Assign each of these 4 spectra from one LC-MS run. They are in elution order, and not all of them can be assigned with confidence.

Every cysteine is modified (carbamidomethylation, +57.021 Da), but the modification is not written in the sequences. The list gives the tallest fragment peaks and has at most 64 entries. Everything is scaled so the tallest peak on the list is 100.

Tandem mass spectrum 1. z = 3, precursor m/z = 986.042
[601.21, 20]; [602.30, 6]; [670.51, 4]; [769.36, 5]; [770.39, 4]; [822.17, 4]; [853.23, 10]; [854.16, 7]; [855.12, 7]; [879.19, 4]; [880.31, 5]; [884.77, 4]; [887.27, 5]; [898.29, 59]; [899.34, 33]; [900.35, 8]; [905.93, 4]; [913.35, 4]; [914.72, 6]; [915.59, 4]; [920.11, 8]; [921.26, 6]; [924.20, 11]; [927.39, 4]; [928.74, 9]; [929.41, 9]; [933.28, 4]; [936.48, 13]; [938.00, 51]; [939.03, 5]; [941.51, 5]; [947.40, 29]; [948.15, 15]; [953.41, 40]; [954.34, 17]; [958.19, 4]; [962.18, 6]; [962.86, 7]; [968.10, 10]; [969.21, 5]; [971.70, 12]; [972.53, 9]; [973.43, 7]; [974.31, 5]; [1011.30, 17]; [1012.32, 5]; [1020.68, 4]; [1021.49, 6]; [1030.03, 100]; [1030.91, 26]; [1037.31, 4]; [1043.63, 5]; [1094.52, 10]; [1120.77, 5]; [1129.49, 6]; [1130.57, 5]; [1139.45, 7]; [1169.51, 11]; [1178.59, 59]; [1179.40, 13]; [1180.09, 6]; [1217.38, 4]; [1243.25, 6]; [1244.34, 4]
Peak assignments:
- b6, 601.21
- b6 isotope, 602.30
- b8, 769.36
- y7, 853.23
- b9-H2O, 880.31
- b9, 898.29
- b9 isotope, 899.34
- y9-H3PO4, 913.35
- y8, 924.20
- y18-H2O++ or b19-H2O++, 928.74
- b19++ or y18++, 938.00
- parent-H3PO4+++, 953.41
- b21-H3PO4++, 968.10
- y9, 1011.30
- y9 isotope, 1012.32
- y20++, 1030.03
- y21++, 1094.52
- y23-H3PO4++, 1129.49
- y11, 1139.45
- y23-H2O++, 1169.51
- y23++, 1178.59
Match: EAAEAEPAEPSS[Phospho]PAAEAEGASAS[Phospho]STSS[Phospho]PK
Confidence: speculative
Next best: EAAEAEPAEPSS[Phospho]PAAEAEGASASS[Phospho]TSS[Phospho]PK [speculative]; EAAEAEPAEPS[Phospho]SPAAEAEGASAS[Phospho]STSS[Phospho]PK [speculative]; EAAEAEPAEPSS[Phospho]PAAEAEGASAS[Phospho]STS[Phospho]SPK [speculative]
Too few site-determining ions to place the modification firmly.
Observed mass: 2955.104 Da

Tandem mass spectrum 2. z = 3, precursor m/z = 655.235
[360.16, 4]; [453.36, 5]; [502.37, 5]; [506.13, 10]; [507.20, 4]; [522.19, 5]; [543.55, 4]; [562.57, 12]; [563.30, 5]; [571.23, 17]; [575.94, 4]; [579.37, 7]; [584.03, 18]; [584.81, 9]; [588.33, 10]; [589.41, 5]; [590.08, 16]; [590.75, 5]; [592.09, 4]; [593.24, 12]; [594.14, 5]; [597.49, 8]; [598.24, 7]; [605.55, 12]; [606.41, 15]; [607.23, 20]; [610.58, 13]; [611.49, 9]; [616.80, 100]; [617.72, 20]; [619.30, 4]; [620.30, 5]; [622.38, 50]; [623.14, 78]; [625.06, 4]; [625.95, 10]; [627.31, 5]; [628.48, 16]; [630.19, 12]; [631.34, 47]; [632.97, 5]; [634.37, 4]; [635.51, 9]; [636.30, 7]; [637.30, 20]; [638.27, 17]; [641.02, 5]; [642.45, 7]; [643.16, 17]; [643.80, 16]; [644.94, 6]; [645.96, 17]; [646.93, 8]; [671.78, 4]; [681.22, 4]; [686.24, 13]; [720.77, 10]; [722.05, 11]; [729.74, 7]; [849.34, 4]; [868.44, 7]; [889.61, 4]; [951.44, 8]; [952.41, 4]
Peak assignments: no ion series assigned
Match: no confident match
Observed mass: 1962.683 Da

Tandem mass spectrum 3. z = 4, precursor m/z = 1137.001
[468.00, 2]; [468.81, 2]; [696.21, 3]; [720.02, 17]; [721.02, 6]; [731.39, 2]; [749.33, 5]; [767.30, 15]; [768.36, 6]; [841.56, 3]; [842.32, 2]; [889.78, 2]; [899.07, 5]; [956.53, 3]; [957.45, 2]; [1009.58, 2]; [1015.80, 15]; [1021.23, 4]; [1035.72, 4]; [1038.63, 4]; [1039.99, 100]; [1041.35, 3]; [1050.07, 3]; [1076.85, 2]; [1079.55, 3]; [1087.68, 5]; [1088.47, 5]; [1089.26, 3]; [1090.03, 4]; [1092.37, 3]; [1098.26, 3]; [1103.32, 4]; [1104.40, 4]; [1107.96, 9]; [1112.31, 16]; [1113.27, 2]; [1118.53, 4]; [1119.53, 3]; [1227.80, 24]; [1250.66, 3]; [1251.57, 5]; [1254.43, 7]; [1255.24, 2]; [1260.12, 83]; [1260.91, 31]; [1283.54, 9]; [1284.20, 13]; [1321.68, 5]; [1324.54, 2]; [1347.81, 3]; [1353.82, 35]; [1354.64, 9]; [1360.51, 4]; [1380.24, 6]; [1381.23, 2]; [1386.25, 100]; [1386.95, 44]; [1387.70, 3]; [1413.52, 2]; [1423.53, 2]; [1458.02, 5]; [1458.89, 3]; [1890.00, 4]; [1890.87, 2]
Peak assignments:
- y13++, 720.02
- y6 or y20+++, 767.30
- y15++, 841.56
- y16++, 899.07
- y17++, 956.53
- b10, 1041.35
- parent-H3PO4++++, 1112.31
- b14-H3PO4, 1387.70
Match: T[Phospho]ASEPPLAPPVSEEEDEEEEEEEDDNEPPPVIAPRPEHTK as its M+1 isotope
Confidence: tentative
Next best: TAS[Phospho]EPPLAPPVSEEEDEEEEEEEDDNEPPPVIAPRPEHTK as its M+1 isotope [speculative]; TASEPPLAPPVS[Phospho]EEEDEEEEEEEDDNEPPPVIAPRPEHTK as its M+1 isotope [speculative]
Too few site-determining ions to place the modification firmly.
Source protein: Serine/threonine-protein kinase PAK 3 (Pak3, Q61036)
Observed mass: 4543.975 Da (M+1 peak)

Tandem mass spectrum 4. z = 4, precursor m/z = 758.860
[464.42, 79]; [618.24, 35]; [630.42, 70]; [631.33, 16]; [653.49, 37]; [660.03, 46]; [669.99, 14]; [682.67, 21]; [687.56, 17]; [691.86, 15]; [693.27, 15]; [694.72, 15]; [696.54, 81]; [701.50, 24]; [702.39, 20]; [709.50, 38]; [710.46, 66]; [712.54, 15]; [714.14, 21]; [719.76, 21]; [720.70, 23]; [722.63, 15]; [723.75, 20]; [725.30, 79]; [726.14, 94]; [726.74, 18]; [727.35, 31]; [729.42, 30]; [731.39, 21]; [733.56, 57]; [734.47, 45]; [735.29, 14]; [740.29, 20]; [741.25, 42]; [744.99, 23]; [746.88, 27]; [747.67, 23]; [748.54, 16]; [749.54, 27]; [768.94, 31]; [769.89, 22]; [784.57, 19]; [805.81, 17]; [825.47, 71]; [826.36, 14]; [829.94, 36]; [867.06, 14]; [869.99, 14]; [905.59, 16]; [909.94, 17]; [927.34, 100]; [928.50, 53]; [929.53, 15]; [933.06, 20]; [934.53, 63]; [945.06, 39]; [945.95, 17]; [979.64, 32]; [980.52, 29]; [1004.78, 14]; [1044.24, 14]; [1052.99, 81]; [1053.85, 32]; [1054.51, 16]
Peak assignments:
- y9++, 464.42
- y6, 618.24
- b17+++, 630.42
- b11++, 660.03
- y14++, 691.86
- y7, 731.39
- b13++, 768.94
- b14++, 825.47
- y9, 927.34
- y9 isotope, 928.50
- b17++, 945.06
- b19++, 1052.99
Match: RRGS[Phospho]GS[Phospho]VDETLFALPAASEPVIPSSAEK as its M+1 isotope
Confidence: speculative
Next best: RRGSGS[Phospho]VDET[Phospho]LFALPAASEPVIPSSAEK as its M+1 isotope [speculative]; RRGS[Phospho]GSVDET[Phospho]LFALPAASEPVIPSSAEK as its M+1 isotope [speculative]
Too few site-determining ions to place the modification firmly.
Source protein: Reticulon-4 (Rtn4, Q99P72)
Observed mass: 3031.411 Da (M+1 peak)

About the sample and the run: The specimen is from Mus musculus. Hippocampus lysed in 2% SDS with protease/phosphatase inhibitors, FASP digestion with LysC/trypsin, C18 desalting, TiO2 phosphopeptide enrichment; 300 ng injected, randomized; NanoAcquity UPLC with Orbitrap Elite LC-MS/MS. Recorded for this sample: material: hippocampus; time: 9 months of age; extract: TiO2-enriched phosphopeptides. Proteins were subjected to digestion with trypsin. Spectra from LTQ Orbitrap Elite, fragmentation method CID. Expect fragment mass errors of up to 0.5 m/z.